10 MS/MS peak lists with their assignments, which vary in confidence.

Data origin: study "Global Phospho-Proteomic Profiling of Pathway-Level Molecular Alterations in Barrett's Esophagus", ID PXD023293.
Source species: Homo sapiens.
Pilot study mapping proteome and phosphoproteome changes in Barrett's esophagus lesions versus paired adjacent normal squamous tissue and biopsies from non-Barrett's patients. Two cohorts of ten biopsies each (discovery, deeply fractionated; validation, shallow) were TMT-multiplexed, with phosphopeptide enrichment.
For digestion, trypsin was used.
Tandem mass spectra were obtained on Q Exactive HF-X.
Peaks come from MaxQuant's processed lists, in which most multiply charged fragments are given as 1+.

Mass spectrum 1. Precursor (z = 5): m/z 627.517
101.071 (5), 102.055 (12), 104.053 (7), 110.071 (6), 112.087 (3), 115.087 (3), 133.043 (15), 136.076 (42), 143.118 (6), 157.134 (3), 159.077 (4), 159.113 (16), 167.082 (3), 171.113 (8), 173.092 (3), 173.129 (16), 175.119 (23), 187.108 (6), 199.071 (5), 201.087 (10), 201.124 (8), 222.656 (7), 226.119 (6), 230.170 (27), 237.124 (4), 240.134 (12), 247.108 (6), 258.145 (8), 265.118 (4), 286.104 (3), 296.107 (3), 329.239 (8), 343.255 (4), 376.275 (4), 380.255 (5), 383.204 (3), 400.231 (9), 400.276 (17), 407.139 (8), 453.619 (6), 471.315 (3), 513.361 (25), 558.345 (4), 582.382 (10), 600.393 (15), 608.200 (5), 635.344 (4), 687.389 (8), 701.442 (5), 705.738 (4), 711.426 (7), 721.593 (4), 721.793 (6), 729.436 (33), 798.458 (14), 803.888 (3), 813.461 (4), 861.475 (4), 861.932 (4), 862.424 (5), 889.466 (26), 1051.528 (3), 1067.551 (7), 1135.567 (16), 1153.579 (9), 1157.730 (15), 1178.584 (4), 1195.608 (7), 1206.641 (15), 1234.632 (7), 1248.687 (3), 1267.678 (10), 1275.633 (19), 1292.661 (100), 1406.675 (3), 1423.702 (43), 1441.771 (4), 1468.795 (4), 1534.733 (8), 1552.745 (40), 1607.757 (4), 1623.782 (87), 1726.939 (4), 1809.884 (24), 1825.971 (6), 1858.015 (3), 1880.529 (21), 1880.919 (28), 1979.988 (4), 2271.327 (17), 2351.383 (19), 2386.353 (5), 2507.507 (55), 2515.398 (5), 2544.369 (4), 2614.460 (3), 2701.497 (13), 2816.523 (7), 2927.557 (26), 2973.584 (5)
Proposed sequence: (+229.16)-VALSEC(+57.02)YTVASVAEMPQNYRPHPQR isolated at M+1
Conf.: firm
Backbone bonds with an ion: 18 of 24
From protein: E3 ubiquitin/ISG15 ligase TRIM25 (TRIM25, Q14258)
Protein positions: 470-494
Organism: Homo sapiens
Order not shown by the fragments: Y7-T8, N18-H22, P23-Q24
Annotated peaks: 101.071 Imm-Q, 102.055 Imm-E, 104.053 Imm-M, 110.071 Imm-H, 112.087 Imm-R-NH3, 133.043 Imm-C(cam), 136.076 Imm-Y, 143.118 int. VA-CO, 159.077 int. AS, 159.113 int. SV-CO, 171.113 int. VA, 173.092 int. AE-CO, 173.129 int. LS-CO, 175.119 y1, 187.108 int. SV, 201.087 int. AE, 201.124 int. LS, 226.119 int. PQ, 230.170 tag ion, 237.124 int. YT-CO, 240.134 int. VAS-H2O, 247.108 int. YT-H2O, 258.145 int. VAS, 265.118 int. YT, 329.239 b1, 383.204 y3-NH3, 400.231 y3, 400.276 b2, 513.361 b3, 582.382 b4-H2O, 600.393 b4, 701.442 a5, 711.426 b5-H2O, 729.436 b5, 803.888 y13-NH3^2, 861.475 a6, 861.932 y14^2, 889.466 b6, 1067.551 y8, 1135.567 b8-H2O, 1153.579 b8, 1178.584 y9-NH3, 1195.608 y9, 1234.632 b9-H2O, 1275.633 y10-NH3, 1292.661 y10, 1406.675 y11-NH3, 1423.702 y11, 1534.733 y12-H2O, 1552.745 y12, 1623.782 y13, 1809.884 y15, 1880.919 y16, 1979.988 y17

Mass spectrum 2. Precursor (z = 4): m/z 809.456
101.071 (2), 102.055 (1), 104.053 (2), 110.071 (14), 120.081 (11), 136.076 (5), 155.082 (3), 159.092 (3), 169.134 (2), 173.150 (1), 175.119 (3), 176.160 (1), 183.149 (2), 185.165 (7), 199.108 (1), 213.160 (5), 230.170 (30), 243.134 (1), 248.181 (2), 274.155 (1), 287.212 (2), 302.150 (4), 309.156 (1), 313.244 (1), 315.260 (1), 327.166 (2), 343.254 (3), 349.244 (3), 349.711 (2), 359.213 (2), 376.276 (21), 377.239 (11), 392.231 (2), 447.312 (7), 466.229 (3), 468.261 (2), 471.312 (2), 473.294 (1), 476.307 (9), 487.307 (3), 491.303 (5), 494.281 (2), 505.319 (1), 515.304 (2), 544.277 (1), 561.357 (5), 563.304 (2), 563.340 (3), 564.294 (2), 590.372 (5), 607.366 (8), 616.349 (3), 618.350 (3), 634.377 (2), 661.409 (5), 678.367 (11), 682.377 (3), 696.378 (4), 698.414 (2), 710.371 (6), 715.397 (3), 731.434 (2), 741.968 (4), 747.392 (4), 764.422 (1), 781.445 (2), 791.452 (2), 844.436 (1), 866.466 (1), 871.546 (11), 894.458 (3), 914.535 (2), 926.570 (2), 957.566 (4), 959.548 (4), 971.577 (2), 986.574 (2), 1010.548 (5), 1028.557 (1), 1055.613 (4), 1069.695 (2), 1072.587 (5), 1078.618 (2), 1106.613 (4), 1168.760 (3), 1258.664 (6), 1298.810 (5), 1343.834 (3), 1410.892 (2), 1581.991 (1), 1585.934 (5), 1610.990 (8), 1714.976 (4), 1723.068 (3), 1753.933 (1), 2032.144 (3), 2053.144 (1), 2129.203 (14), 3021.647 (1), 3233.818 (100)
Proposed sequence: VLMEK(+229.16)EFPGFLENQK(+229.16)DPLAVDK(+229.16)
Conf.: firm
Backbone bonds with an ion: 14 of 21
From protein: Protein S100-A10 (S100A10, P60903)
Protein positions: 33-54
Organism: Homo sapiens
Order not shown by the fragments: V1-L2, M3-E6, G9-F10, N13-Q14, P17-L18
Annotated peaks: 101.071 Imm-Q, 102.055 Imm-E, 104.053 Imm-M, 120.081 Imm-F, 185.165 a2, 213.160 b2, 230.170 tag ion, 302.150 int. FPG, 376.276 y1, 473.294 y2-H2O, 491.303 y2, 544.277 int. PGFLE, 590.372 y3, 616.349 int. EK(+229.16)E, 618.350 int. MEK(+229.16), 634.377 int. K(+229.16)EF, 661.409 y4, 715.397 int. NQK(+229.16)D, 731.434 int. LMEK(+229.16), 747.392 int. MEK(+229.16)E, 871.546 y6, 914.535 y12^2, 959.548 b6, 986.574 y7, 1078.618 a7, 1106.613 b7, 1343.834 y8, 1585.934 y10, 1714.976 y11, 2032.144 y14, 2129.203 y15

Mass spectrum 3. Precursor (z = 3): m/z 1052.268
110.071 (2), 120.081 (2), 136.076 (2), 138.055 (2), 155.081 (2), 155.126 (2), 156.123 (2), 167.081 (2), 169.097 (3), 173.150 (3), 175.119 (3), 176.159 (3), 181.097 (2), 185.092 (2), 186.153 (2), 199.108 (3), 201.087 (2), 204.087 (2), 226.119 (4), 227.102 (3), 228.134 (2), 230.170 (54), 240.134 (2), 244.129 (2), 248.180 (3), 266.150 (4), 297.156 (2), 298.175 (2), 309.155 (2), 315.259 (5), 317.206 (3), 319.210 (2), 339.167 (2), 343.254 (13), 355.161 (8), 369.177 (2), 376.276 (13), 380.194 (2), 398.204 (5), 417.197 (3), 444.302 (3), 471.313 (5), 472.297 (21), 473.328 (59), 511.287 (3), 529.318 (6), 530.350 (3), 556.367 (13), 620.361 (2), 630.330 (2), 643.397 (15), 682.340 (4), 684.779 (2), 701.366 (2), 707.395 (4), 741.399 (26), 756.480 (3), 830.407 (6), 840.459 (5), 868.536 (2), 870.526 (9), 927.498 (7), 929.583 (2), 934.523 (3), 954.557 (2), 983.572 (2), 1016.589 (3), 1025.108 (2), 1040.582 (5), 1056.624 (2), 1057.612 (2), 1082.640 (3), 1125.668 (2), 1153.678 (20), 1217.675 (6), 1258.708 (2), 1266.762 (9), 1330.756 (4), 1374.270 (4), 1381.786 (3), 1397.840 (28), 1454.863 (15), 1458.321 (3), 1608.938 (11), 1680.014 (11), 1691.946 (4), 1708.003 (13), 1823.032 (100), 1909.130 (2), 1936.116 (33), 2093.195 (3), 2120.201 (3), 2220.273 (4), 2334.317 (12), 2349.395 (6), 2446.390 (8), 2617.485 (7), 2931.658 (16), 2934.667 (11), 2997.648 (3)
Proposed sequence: (+229.16)-LEGPDVSLK(+229.16)GPGVDLPSVNLSM(+15.99)PK(+229.16) isolated at M+2
Conf.: firm
Backbone bonds with an ion: 19 of 23
From protein: Neuroblast differentiation-associated protein AHNAK (AHNAK, Q09666)
Protein positions: 5273-5296
Organism: Homo sapiens
Order not shown by the fragments: P4-D5, P11-G12, P16-S17, N19-L20
Annotated peaks: 155.081 int. GP, 167.081 int. PS-H2O, 185.092 int. PS, 228.134 int. NL, 230.170 tag ion, 298.175 int. LPS, 315.259 a1, 343.254 b1, 369.177 int. GPDV, 376.276 y1, 398.204 int. PSVN, 444.302 a2, 472.297 b2, 473.328 y2, 511.287 int. PSVNL, 529.318 b3, 556.367 y3-CH4SO, 620.361 y3, 643.397 y4-CH4SO, 707.395 y4, 741.399 b5, 756.480 y5-CH4SO, 840.459 b6, 870.526 y6-CH4SO, 927.498 b7, 934.523 y6, 1040.582 b8, 1056.624 y8-CH4SO, 1153.678 y9-CH4SO, 1217.675 y9, 1258.708 b21-NH3^2, 1266.762 y10-CH4SO, 1330.756 y10, 1381.786 y11-CH4SO, 1397.840 b9, 1454.863 b10, 1608.938 b12, 1680.014 a13, 1691.946 y15-CH4SO, 1708.003 b13, 1823.032 b14, 1936.116 b15, 2120.201 b17, 2446.390 b20, 2617.485 y22-CH4SO

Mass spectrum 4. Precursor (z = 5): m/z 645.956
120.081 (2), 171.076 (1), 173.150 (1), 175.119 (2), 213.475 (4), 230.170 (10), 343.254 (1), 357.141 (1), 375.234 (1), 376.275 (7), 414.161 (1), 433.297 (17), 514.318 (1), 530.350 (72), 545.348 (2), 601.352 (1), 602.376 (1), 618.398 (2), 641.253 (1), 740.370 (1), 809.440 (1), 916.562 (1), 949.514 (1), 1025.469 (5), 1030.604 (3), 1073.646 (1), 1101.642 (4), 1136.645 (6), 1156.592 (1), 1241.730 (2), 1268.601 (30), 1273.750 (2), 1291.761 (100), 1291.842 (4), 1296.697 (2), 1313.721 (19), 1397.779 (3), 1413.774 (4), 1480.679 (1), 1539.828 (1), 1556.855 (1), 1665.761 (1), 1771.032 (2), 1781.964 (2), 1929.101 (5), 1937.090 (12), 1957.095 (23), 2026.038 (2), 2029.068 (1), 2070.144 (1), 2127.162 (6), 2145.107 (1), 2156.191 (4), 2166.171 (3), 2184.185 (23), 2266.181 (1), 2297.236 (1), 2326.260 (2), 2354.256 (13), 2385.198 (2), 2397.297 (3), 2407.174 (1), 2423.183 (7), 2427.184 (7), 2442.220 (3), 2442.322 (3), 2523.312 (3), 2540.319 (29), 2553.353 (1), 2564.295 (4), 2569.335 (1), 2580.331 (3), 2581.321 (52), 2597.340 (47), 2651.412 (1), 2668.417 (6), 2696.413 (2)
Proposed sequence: (+229.16)-GGLGSP(+15.99)GP(+15.99)K(+229.16)GDK(+229.16)GEP(+15.99)GGP(+15.99)GADGVPGK(+229.16)
Conf.: fair
Annotated peaks: 171.076 int. P(+15.99)G, 230.170 tag ion, 357.141 int. GEP(+15.99)G, 376.275 y1, 414.161 int. P(+15.99)GADG, 433.297 y2, 514.318 b4, 530.350 y3, 601.352 b5, 1241.730 b9, 1413.774 b11, 1771.032 b12, 1929.101 a14, 1957.095 b14, 2070.144 b15, 2127.162 b16, 2156.191 a17, 2166.171 b17-H2O, 2184.185 b17, 2297.236 b18, 2326.260 a19, 2354.256 b19, 2523.312 b21-NH3, 2540.319 b21, 2569.335 a22, 2580.331 b22-NH3, 2597.340 b22, 2668.417 a23, 2696.413 b23

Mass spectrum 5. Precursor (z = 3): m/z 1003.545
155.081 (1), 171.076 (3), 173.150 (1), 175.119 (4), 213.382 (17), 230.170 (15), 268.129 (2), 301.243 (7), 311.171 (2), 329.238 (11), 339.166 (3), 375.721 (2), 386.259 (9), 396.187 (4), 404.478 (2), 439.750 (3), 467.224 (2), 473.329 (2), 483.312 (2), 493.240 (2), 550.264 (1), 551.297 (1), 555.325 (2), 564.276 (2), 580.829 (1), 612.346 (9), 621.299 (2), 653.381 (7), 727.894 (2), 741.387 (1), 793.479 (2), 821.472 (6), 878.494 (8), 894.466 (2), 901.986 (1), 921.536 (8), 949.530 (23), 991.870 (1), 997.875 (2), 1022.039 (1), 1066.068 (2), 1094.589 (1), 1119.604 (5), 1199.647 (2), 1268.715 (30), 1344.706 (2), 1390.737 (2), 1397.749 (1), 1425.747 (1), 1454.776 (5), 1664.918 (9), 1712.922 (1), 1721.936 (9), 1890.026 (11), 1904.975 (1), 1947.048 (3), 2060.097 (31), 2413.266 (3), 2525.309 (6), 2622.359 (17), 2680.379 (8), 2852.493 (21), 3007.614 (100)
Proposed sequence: (+229.16)-VGPP(+15.99)GPAGAP(+15.99)GPAGPLGEP(+15.99)GK(+229.16)EGPP(+15.99)GLR
Conf.: fair
Annotated peaks: 155.081 int. GP, 171.076 int. P(+15.99)G, 175.119 y1, 230.170 tag ion, 268.129 int. GPP(+15.99), 301.243 a1, 329.238 b1, 339.166 int. P(+15.99)GPA, 386.259 b2, 396.187 int. P(+15.99)GPAG, 467.224 int. P(+15.99)GPAGA, 483.312 b3, 493.240 int. PP(+15.99)GPAG, 555.325 y5, 612.346 y6, 653.381 b5, 727.894 y12^2, 741.387 y7, 793.479 a7, 821.472 b7, 878.494 b8, 921.536 a9, 949.530 b9, 997.875 precursor-NH3^3, 1022.039 y19-NH3^2, 1066.068 y20^2, 1094.589 y21^2, 1119.604 b11, 1268.715 y10, 1344.706 b14, 1397.749 y11, 1454.776 y12, 1664.918 y14, 1721.936 y15, 1890.026 y17, 1947.048 y18, 2060.097 y19, 2413.266 y24, 2680.379 y27

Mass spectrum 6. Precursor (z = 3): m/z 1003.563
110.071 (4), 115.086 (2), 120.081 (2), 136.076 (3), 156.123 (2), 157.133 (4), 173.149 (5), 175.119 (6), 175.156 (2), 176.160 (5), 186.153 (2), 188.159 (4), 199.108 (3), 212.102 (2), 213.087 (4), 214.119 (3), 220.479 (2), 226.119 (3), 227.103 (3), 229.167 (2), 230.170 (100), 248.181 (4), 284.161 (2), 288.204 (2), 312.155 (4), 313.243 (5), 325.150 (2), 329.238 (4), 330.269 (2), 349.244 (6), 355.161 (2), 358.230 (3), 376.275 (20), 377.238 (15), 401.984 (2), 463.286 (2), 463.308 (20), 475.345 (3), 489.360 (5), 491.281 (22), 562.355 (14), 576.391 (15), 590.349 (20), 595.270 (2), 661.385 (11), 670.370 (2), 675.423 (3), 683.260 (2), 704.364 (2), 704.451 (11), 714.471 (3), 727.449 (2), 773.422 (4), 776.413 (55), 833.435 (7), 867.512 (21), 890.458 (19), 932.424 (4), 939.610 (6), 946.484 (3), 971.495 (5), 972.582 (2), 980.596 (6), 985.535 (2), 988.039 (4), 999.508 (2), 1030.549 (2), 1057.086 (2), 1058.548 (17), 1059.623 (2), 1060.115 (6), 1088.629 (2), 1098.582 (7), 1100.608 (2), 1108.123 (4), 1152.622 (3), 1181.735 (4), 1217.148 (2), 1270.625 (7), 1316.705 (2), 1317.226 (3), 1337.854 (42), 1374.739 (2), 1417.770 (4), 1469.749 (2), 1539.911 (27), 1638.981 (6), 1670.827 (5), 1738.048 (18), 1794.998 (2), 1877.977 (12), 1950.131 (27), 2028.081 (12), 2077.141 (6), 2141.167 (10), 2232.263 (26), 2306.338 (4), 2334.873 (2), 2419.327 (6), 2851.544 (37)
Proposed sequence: (+229.16)-FNVAN(+0.98)GGPAPDVVSDK(+229.16)IYQISK(+229.16) isolated at M+1
Conf.: good
Backbone bonds with an ion: 18 of 21
From protein: Phosphoglucomutase-like protein 5 (PGM5, Q15124)
Protein positions: 136-157
Organism: Homo sapiens
Order not shown by the fragments: P8-A9, P10-D11, S14-D15
Annotated peaks: 120.081 Imm-F, 136.076 Imm-Y, 212.102 int. GGP, 213.087 int. PD, 214.119 int. NV, 226.119 int. GPA, 230.170 tag ion, 312.155 int. PDV, 349.244 a1, 376.275 y1, 377.238 b1, 463.286 a2, 463.308 y2, 491.281 b2, 562.355 a3, 576.391 y3, 590.349 b3, 661.385 b4, 704.451 y4, 776.413 b5, 833.435 b6, 867.512 y5, 890.458 b7, 980.596 y6, 1030.549 a9, 1058.548 b9, 1059.623 y15^2, 1108.123 y17-NH3^2, 1152.622 b18^2, 1270.625 b11, 1316.705 b21^2, 1337.854 y7, 1539.911 y9, 1638.981 y10, 1670.827 b15, 1738.048 y11, 1950.131 y13, 2028.081 b16, 2141.167 b17, 2232.263 y17

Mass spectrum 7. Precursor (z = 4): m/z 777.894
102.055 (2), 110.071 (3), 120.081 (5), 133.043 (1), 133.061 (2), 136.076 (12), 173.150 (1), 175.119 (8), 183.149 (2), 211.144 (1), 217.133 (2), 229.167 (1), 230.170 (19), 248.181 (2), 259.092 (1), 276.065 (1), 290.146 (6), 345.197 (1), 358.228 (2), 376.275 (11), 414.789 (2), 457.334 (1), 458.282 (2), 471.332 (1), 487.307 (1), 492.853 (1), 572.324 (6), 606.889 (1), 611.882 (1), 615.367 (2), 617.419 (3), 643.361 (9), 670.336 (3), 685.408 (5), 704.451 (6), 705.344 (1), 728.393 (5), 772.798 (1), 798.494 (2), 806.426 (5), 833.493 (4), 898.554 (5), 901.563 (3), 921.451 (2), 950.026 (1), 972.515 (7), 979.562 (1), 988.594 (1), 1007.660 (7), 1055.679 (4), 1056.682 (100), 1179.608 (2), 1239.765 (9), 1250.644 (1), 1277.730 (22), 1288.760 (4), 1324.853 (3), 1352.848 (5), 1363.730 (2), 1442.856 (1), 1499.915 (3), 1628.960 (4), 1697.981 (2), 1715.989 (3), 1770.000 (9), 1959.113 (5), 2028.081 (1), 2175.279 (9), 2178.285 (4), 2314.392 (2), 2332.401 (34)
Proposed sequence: (+229.16)-DINAYN(+0.98)C(+57.02)EEPTEK(+229.16)LPFPIIDDR
Conf.: firm
Backbone bonds with an ion: 14 of 21
From protein: Peroxiredoxin-6 (PRDX6, P30041)
Protein positions: 85-106
Organism: Homo sapiens
Order not shown by the fragments: P10-E12, K13-L14, P15-F16, P17-D20
Annotated peaks: 102.055 Imm-E, 120.081 Imm-F, 133.043 Imm-C(cam), 136.076 Imm-Y, 175.119 y1, 230.170 tag ion, 290.146 y2, 345.197 b1, 458.282 b2, 572.324 b3, 615.367 a4, 643.361 b4, 685.408 int. PTEK(+229.16), 728.393 y6, 798.494 int. PTEK(+229.16)L, 806.426 b5, 921.451 b6, 950.026 y14^2, 972.515 y8, 1442.856 y10, 1770.000 y13, 2028.081 y15

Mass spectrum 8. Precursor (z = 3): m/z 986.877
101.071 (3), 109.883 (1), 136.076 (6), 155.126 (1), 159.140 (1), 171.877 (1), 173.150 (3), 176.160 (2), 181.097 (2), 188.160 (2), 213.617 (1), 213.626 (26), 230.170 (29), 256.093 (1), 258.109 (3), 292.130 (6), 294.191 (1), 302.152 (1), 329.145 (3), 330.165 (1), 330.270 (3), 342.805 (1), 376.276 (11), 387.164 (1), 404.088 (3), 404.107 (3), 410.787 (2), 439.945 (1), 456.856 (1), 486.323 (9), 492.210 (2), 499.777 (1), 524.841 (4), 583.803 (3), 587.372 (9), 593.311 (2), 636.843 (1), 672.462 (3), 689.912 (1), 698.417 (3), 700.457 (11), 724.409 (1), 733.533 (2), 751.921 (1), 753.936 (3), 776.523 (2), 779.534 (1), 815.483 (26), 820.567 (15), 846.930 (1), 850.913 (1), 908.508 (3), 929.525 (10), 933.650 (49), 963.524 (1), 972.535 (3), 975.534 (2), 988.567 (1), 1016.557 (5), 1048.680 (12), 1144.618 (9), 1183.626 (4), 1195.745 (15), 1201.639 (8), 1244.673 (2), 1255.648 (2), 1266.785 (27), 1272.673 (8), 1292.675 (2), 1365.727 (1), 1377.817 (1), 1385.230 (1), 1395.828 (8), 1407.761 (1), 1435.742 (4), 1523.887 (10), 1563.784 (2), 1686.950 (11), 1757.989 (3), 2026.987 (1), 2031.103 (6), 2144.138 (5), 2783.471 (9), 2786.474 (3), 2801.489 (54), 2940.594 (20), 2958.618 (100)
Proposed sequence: K(+229.16)QTIDNSQGAYQEAFDISK(+229.16)K(+229.16)
Conf.: good
Backbone bonds with an ion: 18 of 19
From protein: 14-3-3 protein theta (YWHAQ, P27348)
Protein positions: 139-158
Organism: Homo sapiens
Order not shown by the fragments: K1-Q2
Annotated peaks: 101.071 Imm-Q, 136.076 Imm-Y, 230.170 tag ion, 258.109 int. QE, 292.130 int. YQ, 294.191 b3^2, 329.145 int. QEA, 330.165 int. TID, 330.270 a1, 376.276 y1, 387.164 int. NSQG, 410.787 y3^2, 486.323 b2, 492.210 int. AYQE, 499.777 b7-H2O^2, 524.841 y5^2, 587.372 b3, 636.843 b10^2, 672.462 a4, 698.417 y8^2, 700.457 b4, 733.533 y2, 753.936 y9-NH3^2, 815.483 b5, 820.567 y3, 846.930 b13^2, 929.525 b6, 933.650 y4, 963.524 y13-NH3^2, 988.567 a7, 1016.557 b7, 1048.680 y5, 1144.618 b8, 1183.626 b9-H2O, 1195.745 y6, 1201.639 b9, 1244.673 a10, 1255.648 b10-NH3, 1266.785 y7, 1272.673 b10, 1292.675 y19-NH3^2, 1377.817 y8-H2O, 1395.828 y8, 1435.742 b11, 1523.887 y9, 1686.950 y10, 1757.989 y11, 2144.138 y15, 2958.618 precursor

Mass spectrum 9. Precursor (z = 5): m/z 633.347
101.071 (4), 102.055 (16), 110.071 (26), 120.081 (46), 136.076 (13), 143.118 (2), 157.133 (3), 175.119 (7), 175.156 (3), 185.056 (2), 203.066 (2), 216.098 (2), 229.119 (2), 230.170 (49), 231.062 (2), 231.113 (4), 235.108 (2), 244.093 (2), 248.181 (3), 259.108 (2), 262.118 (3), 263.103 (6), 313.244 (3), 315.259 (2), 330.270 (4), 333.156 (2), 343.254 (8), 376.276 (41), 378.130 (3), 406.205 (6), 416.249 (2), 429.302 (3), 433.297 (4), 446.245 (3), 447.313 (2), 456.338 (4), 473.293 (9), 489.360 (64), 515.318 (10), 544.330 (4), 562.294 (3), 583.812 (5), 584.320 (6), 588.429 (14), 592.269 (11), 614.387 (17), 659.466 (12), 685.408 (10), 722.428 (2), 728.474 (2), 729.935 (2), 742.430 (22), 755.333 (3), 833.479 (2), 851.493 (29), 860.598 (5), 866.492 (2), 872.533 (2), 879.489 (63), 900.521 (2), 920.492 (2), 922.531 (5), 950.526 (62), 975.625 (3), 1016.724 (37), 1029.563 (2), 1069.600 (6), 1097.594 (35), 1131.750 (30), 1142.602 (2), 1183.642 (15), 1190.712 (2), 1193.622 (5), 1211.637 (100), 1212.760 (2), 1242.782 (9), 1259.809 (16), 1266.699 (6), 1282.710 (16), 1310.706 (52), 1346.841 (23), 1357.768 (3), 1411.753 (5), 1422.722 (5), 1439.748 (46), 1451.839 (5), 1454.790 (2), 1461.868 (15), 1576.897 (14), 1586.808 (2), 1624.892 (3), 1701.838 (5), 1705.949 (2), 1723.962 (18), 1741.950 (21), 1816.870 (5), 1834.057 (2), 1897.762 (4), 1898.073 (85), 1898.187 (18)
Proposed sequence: (+229.16)-ILNN(+0.98)GHAFNVEFDDSQDK(+229.16)AVLK(+229.16)
Conf.: good
Could also be: (+229.16)-ILN(+0.98)NGHAFNVEFDDSQDK(+229.16)AVLK(+229.16) (speculative)
Backbone bonds with an ion: 20 of 21
From protein: Carbonic anhydrase 2 (CA2, P00918)
Protein positions: 59-80
Organism: Homo sapiens
Order not shown by the fragments: N3-N4
Annotated peaks, taking the likeliest candidate: 101.071 Imm-Q, 102.055 Imm-E, 110.071 Imm-H, 120.081 Imm-F, 185.056 int. DS-H2O, 203.066 int. DS, 216.098 int. SQ, 229.119 int. VE, 230.170 tag ion, 231.062 int. DD, 235.108 int. FD-CO, 244.093 int. QD, 262.118 int. FN, 263.103 int. FD, 315.259 a1, 333.156 int. AFN, 343.254 b1, 376.276 y1, 378.130 int. FDD, 429.302 int. K(+229.16)A, 456.338 b2, 473.293 int. DK(+229.16), 489.360 y2, 544.330 int. DK(+229.16)A, 588.429 y3, 659.466 y4, 685.408 b4, 722.428 y9-H2O^2, 742.430 b5, 851.493 a6, 879.489 b6, 922.531 a7, 950.526 b7, 1016.724 y5, 1069.600 a8, 1097.594 b8, 1131.750 y6, 1183.642 a9, 1193.622 b9-H2O, 1211.637 b9, 1242.782 y7-NH3, 1259.809 y7, 1282.710 a10, 1310.706 b10, 1346.841 y8, 1411.753 a11, 1422.722 b11-NH3, 1439.748 b11, 1461.868 y9, 1576.897 y10, 1586.808 b12, 1701.838 b13, 1705.949 y11-H2O, 1723.962 y11, 1816.870 b14

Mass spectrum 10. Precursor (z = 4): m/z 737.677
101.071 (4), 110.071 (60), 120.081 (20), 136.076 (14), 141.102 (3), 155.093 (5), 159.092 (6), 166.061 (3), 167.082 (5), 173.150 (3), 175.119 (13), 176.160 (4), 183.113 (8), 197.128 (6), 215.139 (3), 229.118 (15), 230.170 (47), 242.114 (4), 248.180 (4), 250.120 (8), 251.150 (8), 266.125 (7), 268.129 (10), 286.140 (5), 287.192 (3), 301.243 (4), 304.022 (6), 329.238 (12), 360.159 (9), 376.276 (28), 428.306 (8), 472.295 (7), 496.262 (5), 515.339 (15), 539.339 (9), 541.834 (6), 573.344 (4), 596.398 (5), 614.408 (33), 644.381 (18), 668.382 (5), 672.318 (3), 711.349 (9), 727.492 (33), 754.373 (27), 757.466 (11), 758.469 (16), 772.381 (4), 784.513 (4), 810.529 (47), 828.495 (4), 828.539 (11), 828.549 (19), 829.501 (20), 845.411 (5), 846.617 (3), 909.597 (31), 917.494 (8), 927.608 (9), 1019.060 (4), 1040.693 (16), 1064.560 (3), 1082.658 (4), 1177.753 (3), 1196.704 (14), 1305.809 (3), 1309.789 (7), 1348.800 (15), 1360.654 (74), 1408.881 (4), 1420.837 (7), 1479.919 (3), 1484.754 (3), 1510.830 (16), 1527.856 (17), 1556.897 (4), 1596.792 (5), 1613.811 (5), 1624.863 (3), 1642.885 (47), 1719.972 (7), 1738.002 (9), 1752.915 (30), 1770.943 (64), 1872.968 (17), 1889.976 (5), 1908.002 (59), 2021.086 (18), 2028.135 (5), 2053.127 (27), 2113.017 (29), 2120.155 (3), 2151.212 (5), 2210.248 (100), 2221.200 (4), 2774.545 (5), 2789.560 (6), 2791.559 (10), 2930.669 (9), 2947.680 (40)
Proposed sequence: (+229.16)-VVSVLTVLHQDW(+31.99)LNGK(+229.16)EYK(+229.16)
Conf.: good
Backbone bonds with an ion: 17 of 18
Order not shown by the fragments: G15-K16
Annotated peaks: 101.071 Imm-Q, 110.071 Imm-H, 136.076 Imm-Y, 159.092 Imm-W, 197.128 int. LT-H2O, 215.139 int. LT, 230.170 tag ion, 251.150 int. LH, 266.125 int. HQ, 301.243 a1, 329.238 b1, 376.276 y1, 428.306 b2, 515.339 b3, 539.339 y2, 541.834 y5^2, 596.398 b4-H2O, 614.408 b4, 668.382 y3, 727.492 b5, 810.529 b6-H2O, 828.539 b6, 909.597 b7-H2O, 927.608 b7, 1040.693 b8, 1082.658 y5, 1177.753 b9, 1196.704 y6, 1305.809 b10, 1309.789 y7, 1420.837 b11, 1510.830 y8-NH3, 1527.856 y8, 1624.863 y9-H2O, 1642.885 y9, 1770.943 y10, 1889.976 y11-H2O, 1908.002 y11, 2021.086 y12, 2120.155 y13, 2221.200 y14, 2947.680 precursor